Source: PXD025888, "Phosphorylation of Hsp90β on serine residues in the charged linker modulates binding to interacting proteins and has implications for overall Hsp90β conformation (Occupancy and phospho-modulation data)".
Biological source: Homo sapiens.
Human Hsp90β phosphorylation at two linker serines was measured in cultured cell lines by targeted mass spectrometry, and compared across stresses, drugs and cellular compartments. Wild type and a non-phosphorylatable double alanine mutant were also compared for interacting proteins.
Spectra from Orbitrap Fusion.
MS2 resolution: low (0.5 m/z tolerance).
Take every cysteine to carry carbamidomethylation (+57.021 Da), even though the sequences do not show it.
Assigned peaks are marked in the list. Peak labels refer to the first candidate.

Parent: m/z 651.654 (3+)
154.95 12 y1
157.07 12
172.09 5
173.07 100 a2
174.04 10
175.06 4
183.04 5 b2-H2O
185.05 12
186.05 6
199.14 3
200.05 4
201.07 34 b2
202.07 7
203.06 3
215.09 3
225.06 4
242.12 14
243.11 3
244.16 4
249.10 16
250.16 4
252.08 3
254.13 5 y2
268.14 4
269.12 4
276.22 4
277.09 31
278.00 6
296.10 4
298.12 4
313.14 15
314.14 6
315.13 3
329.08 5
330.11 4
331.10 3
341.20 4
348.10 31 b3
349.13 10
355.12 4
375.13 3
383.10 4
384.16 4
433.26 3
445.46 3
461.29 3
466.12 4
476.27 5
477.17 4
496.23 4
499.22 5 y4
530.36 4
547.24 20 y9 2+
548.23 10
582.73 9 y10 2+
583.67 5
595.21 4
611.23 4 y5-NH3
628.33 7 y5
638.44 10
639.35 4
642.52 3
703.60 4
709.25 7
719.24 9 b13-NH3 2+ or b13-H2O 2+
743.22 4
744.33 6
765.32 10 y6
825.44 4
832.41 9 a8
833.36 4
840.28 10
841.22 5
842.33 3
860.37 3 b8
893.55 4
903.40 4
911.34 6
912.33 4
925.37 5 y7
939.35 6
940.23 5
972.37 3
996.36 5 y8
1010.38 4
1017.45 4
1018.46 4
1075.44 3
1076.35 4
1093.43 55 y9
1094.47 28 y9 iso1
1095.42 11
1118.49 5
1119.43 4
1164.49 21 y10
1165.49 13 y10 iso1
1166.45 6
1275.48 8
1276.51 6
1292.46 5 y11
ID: TVFEALQAPACHENMVK[+8.0142]
Probability correct: 99%
Competing matches: none found
Matched intensity: 47%
Organism: Homo sapiens
Neutral mass: 1951.940 Da